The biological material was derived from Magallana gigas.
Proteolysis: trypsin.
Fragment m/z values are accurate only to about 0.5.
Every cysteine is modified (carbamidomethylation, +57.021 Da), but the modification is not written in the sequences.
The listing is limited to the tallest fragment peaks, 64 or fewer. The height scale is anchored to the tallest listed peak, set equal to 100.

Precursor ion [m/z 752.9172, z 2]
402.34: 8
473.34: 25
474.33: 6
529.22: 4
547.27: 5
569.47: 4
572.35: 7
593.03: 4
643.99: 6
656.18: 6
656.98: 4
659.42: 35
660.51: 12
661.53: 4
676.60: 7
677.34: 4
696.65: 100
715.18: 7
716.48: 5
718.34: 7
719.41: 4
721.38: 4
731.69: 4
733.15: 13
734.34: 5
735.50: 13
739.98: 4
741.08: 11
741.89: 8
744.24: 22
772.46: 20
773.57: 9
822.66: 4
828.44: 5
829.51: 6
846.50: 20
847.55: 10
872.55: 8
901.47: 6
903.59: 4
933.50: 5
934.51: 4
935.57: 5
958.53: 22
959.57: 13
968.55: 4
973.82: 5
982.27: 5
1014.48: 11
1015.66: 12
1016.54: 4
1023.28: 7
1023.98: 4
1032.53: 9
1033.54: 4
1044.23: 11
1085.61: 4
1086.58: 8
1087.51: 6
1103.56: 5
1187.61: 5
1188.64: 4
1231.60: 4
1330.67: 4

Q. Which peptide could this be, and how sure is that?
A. FAVTQWISVAQVR - very strong, 99%

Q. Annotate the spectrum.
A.
402.34 y3
473.34 y4
474.33 y4 isotope
529.22 b5-H2O
547.27 b5
572.35 y5
643.99 y11^2
659.42 y6
660.51 y6 isotope
744.24 precursor-H2O^2
772.46 y7
773.57 y7 isotope
828.44 b7-H2O
829.51 b7-NH3
846.50 b7
847.55 b7 isotope
933.50 b8
934.51 b8 isotope
958.53 y8
959.57 y8 isotope
1014.48 b9-H2O
1032.53 b9
1033.54 b9 isotope
1085.61 b10-H2O
1103.56 b10
1187.61 y10
1188.64 y10 isotope
1231.60 b11
1330.67 b12

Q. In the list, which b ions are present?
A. b5, b7, b8, b9, b10, b11 and b12.

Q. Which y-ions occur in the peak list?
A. y3, y4, y5, y6, y7, y8, y10 and y11.

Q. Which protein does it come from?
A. BAI1-associated protein 3 (CGI_10020917, K1PNI3), residues 656 to 668 (other genes whose proteins hold it: 1).